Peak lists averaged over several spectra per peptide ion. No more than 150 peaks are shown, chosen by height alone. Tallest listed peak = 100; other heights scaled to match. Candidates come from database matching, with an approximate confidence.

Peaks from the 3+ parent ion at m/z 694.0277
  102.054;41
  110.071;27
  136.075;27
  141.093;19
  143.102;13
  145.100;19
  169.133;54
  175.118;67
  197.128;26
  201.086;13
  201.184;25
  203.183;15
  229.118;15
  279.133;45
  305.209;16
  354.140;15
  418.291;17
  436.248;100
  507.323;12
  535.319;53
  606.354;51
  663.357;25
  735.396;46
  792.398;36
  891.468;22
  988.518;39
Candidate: (+304.21)-MVAELDEPVEQNFVR
P(correct): 0.99
Calculated monoisotopic mass: 2079.0613 Da | Matched intensity: 74% | Source protein: Magnesium-chelatase subunit ChlH, chloroplastic (CHLH, Q9FNB0) | Protein's organism: Arabidopsis thaliana | Stretches of unproven order: L5-E7, Q11-V14
Fragment assignments: 175.118 (y1), 663.357 (y5), 792.398 (y6), 891.468 (y7), 988.518 (y8), 436.248 (b1), 535.319 (b2), 606.354 (b3), 735.396 (b4), 507.323 (a2), 169.133 (PV-CO internal), 197.128 (PV internal), 201.086 (AE internal), 229.118 (LD internal), 102.054 (imm E), 305.209 (cleaved tag)

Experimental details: The material is from Arabidopsis thaliana. Fragmented using HCD.